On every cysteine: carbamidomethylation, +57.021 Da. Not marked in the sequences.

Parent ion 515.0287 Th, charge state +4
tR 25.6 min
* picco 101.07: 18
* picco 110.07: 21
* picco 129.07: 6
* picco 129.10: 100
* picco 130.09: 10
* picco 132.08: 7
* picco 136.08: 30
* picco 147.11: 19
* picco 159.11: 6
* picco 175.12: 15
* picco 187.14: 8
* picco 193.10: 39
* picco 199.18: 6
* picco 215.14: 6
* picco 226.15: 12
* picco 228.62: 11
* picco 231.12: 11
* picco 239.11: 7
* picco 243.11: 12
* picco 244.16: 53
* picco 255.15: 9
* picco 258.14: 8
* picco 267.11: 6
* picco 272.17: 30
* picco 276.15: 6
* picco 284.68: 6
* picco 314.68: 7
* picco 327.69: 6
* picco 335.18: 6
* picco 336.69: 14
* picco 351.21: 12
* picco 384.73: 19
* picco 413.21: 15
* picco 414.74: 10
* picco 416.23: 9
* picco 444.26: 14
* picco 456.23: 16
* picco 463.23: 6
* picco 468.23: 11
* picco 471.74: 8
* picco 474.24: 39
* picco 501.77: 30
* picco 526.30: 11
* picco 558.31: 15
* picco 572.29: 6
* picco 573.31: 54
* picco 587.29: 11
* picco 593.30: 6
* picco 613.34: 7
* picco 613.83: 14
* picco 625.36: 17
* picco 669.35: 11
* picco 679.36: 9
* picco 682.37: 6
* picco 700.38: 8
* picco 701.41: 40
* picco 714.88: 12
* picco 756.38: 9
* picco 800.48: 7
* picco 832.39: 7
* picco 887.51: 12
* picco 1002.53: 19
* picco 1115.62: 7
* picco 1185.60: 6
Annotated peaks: {"573.31": "y4", "701.41": "y5", "474.24": "y3", "193.10": "a2", "136.08": "immonium Y", "272.17": "y2", "501.77": "y8++", "110.07": "immonium H", "1002.53": "y8", "101.07": "immonium Q", "456.23": "y3-H2O", "175.12": "y1", "558.31": "y9++", "613.83": "y10-NH3++", "444.26": "y7++", "243.11": "int. NQ", "351.21": "y5++", "887.51": "y7", "587.29": "b5", "468.23": "b4-H2O", "255.15": "y2-NH3", "679.36": "y11++", "700.38": "b6", "471.74": "b8++", "187.14": "int. TL-CO", "613.34": "y10-H2O++", "239.11": "int. HT", "800.48": "y6", "1115.62": "y9", "215.14": "int. TL", "463.23": "b8-NH3++", "682.37": "b6-H2O"}
Candidates, best first:
* GYKHTLNQIDSVKVW[+15.9949]PR: 90%
Formula: C93H145N27O26; Monoisotopic mass: 2056.0854 Da; Mass error: +0.1 ppm; Cleavages seen: 11 of 16; Protein: Alpha-2-HS-glycoprotein (AHSG, P12763); Location: 55-71; Precursor neutral mass: 2056.086 Da

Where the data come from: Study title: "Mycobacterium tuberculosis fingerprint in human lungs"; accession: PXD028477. The study covers Homo sapiens and Mycobacterium tuberculosis H37Rv. Proof-of-concept study testing whether pulmonary tuberculosis can be diagnosed from exhaled breath condensate (EBC) by detecting Mycobacterium tuberculosis lipids, lipoarabinomannan and proteins. Label-free proteomics compared individual EBCs from smear-positive adult TB patients and culture- or smear-positive children with healthy adults, healthy children and adults with bacterial pneumonia, and followed some children during anti-TB treatment. The sample: material: exhaled breath condensate; extract: total protein, trypsin digest. enzyme=trypsin. Note that the instrument was Q Exactive HF-X.